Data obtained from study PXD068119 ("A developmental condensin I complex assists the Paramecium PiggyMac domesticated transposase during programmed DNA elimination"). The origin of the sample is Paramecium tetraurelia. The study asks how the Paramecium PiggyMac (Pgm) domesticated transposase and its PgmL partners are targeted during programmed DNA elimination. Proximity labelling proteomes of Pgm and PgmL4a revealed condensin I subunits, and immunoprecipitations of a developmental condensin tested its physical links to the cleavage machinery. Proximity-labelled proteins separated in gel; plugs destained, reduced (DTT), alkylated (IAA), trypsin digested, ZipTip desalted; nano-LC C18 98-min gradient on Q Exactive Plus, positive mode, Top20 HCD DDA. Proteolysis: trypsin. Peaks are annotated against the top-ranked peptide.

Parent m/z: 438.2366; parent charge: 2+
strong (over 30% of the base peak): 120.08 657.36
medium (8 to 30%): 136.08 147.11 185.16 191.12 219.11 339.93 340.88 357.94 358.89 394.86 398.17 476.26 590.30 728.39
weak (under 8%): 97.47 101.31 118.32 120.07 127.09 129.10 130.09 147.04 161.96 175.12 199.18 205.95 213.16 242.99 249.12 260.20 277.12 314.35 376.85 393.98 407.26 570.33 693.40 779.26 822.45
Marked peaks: 147.11 (y1 +K), 260.20 (y2 +I), 407.26 (y3 +F), 570.33 (y4 +Y), 657.36 (y5 +S), 728.39 (y6 +A), 219.11 (b2 +FA), 129.10 (y1-18), 130.09 (y1-17), 191.12 (a2), 398.17 (int SYF), 120.08 (immonium F), 136.08 (immonium Y)
Top candidate: FASYFIK (0.99)
Precursor error: -0.3 ppm
Explained intensity: 61%
Bonds covered: 6 of 6
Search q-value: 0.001